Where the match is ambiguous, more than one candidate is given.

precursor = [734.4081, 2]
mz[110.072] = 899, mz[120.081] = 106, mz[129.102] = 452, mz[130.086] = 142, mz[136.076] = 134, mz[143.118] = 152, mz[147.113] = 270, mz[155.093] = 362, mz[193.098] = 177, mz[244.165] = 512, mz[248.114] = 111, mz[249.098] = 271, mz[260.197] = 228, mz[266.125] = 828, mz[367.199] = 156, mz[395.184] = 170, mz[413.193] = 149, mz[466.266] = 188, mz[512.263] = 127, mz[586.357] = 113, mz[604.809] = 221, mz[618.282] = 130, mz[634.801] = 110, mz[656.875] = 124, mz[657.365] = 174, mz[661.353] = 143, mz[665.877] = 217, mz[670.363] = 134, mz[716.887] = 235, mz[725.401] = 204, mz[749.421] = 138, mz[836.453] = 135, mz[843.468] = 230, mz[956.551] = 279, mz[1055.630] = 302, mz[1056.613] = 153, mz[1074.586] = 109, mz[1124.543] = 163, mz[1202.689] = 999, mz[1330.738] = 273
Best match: HQFVLSRPQDLK (firm, 99%)
PTMs: none
Elemental formula: C66H106N20O18
Mass error: +1.5 ppm
Explained intensity: 69%
Bond coverage: 7 of 11
Protein: SH3 domain-binding protein 4 (SH3BP4, Q9P0V3)
Precursor neutral mass: 1466.802 Da
Order not fixed by the main ion series: S6-D10
Ion assignments: 110.072 (imm. H) | 120.081 (imm. F) | 129.102 (y1-H2O) | 130.086 (y1-NH3) | 147.113 (y1) | 248.114 (b2-H2O) | 249.098 (b2-NH3) | 260.197 (y2) | 266.125 (b2) | 395.184 (b3-H2O) | 413.193 (b3) | 512.263 (b4) | 604.809 (b10 2+) | 656.875 (y11-H2O 2+) | 657.365 (y11-NH3 2+) | 661.353 (b11 2+) | 665.877 (y11 2+) | 725.401 (p-H2O 2+) | 843.468 (y7) | 956.551 (y8) | 1055.630 (y9) | 1202.689 (y10) | 1330.738 (y11)
Likely co-fragmented peptide: ADGTC[Carbamidomethyl]QDAAIVGYK (2+), giving 367.199 (y3) | 466.266 (y4) | 836.453 (y8) | 1124.543 (y10)

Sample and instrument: Material from Homo sapiens was analysed. Sample conditions: run type: fraction series; strain: MHCC97H; material: cells; health: hepatocellular carcinoma; method: Q Exactive, data-dependent LC-MS/MS; fraction: fraction 9. Fragmentation = HCD.